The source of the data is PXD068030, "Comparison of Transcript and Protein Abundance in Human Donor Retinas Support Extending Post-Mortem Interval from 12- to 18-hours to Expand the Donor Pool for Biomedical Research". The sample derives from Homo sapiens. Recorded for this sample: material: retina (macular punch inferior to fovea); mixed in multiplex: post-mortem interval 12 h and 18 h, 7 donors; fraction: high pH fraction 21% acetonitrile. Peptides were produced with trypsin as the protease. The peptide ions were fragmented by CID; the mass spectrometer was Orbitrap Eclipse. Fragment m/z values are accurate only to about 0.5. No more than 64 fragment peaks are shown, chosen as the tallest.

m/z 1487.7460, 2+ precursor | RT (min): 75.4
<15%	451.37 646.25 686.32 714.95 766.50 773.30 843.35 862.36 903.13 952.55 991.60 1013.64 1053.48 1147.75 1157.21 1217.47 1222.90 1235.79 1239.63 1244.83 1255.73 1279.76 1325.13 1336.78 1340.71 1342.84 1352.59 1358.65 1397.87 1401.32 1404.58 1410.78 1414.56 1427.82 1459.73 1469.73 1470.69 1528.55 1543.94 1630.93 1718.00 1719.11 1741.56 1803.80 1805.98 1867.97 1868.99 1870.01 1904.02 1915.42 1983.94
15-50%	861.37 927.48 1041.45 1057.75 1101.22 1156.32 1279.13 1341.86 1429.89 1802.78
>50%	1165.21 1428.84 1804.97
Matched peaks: 451.37 (y1); 646.25 (b5); 766.50 (y4); 843.35 (b7-H2O); 861.37 (b7); 862.36 (b7 iso1); 903.13 (y14²⁺); 952.55 (y15²⁺); 991.60 (y6); 1053.48 (b9-H2O); 1057.75 (y17²⁺); 1101.22 (y18²⁺); 1147.75 (y7); 1156.32 (y19-H2O²⁺); 1165.21 (y19²⁺); 1222.90 (y20²⁺); 1239.63 (b11-H2O); 1244.83 (y8); 1279.13 (y21²⁺); 1336.78 (y22²⁺); 1341.86 (y9); 1342.84 (y9 iso1); 1401.32 (y23²⁺); 1410.78 (y10-H2O); 1414.56 (b13-NH3); 1428.84 (y10); 1429.89 (y10 iso1); 1528.55 (b14-H2O); 1543.94 (y11); 1630.93 (y12); 1718.00 (y13); 1719.11 (y13 iso1); 1804.97 (y14); 1805.98 (y14 iso1); 1904.02 (y15); 1983.94 (b18)
Suggested sequence: [Acetyl]-MEDLDQSPLVSSSDSPPRPQPAFK[TMTpro] - almost certain
Molecular formula: C123[13C]7H205N31[15N]2O44S
Monoisotopic mass: 2973.4714 Da
Precursor mass error: +2.0 ppm
From protein: Reticulon-4 (RTN4, Q9NQC3)
Taxon: Homo sapiens
Measured neutral mass: 2973.477 Da
Stretches of unproven order: P8-L9, P19-Q20, P21-F23